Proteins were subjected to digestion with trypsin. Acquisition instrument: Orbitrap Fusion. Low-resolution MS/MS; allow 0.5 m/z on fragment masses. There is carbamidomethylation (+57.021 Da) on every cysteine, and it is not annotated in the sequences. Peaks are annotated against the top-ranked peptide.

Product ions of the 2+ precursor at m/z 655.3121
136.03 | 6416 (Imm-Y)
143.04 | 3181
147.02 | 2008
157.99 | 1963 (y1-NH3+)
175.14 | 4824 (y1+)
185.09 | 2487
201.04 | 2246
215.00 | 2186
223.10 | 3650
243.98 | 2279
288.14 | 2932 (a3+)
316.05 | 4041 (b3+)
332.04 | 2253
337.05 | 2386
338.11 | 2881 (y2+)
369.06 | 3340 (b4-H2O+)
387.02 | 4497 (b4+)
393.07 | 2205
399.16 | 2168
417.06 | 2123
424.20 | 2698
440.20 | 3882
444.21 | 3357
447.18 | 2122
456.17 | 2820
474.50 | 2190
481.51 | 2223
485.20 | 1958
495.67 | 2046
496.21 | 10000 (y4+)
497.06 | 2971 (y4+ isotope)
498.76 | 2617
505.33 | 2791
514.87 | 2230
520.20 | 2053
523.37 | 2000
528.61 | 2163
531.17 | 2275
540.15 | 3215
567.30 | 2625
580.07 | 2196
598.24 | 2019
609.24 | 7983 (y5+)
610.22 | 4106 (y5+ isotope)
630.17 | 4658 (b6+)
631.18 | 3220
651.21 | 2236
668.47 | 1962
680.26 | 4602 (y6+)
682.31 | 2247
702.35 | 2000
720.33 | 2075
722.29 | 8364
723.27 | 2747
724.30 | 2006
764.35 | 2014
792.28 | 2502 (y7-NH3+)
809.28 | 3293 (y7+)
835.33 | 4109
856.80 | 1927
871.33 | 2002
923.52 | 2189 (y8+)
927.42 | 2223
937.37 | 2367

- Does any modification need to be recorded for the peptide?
  Yes, the peptide has cyclisation to pyroglutamate on the N-terminus.

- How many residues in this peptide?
  12 residues.

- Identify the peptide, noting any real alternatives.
  [-17.0265]-QGFANEAISAYR
Estimated probability: 99%

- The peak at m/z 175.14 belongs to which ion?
  m/z 175.14 is labelled y1+, which refers to the last residue (R), charge 1+.

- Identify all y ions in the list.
  y1, y2, y4, y5, y6, y7 and y8.

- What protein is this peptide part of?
  TPR repeat (Tery_1499, Q115N9), residues 383 to 394.

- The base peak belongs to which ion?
  m/z 496.21 corresponds to y4+, i.e. the last 4 residues (SAYR), charge 1+.